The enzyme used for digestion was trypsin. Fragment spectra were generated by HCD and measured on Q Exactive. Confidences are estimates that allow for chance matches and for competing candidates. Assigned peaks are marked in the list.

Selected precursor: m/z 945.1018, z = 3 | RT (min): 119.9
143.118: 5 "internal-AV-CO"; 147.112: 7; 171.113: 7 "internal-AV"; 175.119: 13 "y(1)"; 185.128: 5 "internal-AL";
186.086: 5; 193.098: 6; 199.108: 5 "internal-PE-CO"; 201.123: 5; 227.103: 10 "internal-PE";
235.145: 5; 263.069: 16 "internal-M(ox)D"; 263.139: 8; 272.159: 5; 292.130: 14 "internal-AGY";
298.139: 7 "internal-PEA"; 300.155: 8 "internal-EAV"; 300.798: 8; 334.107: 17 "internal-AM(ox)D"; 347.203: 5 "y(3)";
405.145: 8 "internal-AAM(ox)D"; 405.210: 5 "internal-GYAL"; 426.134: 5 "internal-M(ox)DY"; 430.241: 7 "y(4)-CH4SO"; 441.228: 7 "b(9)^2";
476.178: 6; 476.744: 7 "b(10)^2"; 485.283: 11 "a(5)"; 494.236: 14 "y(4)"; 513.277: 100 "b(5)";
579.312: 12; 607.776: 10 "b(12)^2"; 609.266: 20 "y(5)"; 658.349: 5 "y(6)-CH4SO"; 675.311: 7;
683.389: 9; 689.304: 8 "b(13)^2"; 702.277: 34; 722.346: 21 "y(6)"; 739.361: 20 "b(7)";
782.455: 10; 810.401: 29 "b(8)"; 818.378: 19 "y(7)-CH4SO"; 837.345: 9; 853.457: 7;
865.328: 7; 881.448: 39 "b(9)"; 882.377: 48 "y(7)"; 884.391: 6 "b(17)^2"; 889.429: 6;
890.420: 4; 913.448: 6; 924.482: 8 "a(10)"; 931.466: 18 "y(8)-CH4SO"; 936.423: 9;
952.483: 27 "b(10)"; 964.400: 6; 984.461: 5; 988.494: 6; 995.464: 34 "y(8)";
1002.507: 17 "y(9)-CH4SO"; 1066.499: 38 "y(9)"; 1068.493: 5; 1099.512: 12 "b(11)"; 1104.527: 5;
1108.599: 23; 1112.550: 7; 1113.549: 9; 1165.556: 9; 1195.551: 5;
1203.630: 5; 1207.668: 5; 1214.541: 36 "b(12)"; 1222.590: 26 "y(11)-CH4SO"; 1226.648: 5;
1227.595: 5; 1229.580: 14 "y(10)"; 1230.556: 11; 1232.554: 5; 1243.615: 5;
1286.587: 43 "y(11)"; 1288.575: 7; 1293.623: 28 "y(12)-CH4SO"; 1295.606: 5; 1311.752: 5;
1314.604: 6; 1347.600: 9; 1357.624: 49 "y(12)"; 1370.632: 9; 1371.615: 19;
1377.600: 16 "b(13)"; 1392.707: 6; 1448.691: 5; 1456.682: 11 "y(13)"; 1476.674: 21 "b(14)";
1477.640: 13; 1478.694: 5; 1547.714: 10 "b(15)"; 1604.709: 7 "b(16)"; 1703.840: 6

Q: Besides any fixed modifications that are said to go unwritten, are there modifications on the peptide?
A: Yes, namely oxidation on M11, carbamidomethylation on C20 and oxidation on M23.

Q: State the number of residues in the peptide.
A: Its length is 26 residues.

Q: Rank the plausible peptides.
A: RGEAVPEAAAM(ox)DYVAGYALC(cam)LDM(ox)TAR, 99%
Likely interfering peptide: VYVIAHVPVGYLPYATK (2+), giving 147.112 is y(1), 263.139 is b(2), 579.312 is y(5), 683.389 is b(6), 782.455 is b(7), 1108.599 is y(10), 1207.668 is y(11)